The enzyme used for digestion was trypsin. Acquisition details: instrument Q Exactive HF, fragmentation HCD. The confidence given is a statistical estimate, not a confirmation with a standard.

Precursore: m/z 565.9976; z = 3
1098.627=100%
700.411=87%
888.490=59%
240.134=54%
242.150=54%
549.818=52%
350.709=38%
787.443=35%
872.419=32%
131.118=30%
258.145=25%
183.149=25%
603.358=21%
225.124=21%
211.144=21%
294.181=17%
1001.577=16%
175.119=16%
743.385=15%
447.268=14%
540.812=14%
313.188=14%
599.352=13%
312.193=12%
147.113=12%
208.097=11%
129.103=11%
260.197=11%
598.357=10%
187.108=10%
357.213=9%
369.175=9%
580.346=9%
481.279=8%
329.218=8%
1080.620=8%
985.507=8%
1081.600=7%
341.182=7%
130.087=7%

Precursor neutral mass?
Multiplying (m/z − 1.00728) by 3 gives a neutral mass of 1694.971 Da.

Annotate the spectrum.
175.12  y1
183.15  PL-CO internal
187.11  SV internal
211.14  PL internal
225.12  b2-NH3
240.13  ASV-H2O internal
242.15  b2
258.15  ASV internal
294.18  PLT-H2O internal
312.19  PLT internal
313.19  b3
341.18  SPGV internal
350.71  y7^2
357.21  ASVV internal
447.27  y4
481.28  b5-H2O
540.81  y11-H2O^2
549.82  y11^2
580.35  b6-H2O
598.36  b6
599.35  y12^2
603.36  y6
700.41  y7
787.44  y8
888.49  y9
1001.58  y10
1080.62  y11-H2O
1081.60  y11-NH3
1098.63  y11

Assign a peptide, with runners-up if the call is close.
  LQASVVPLTSPGVSGKR: 99%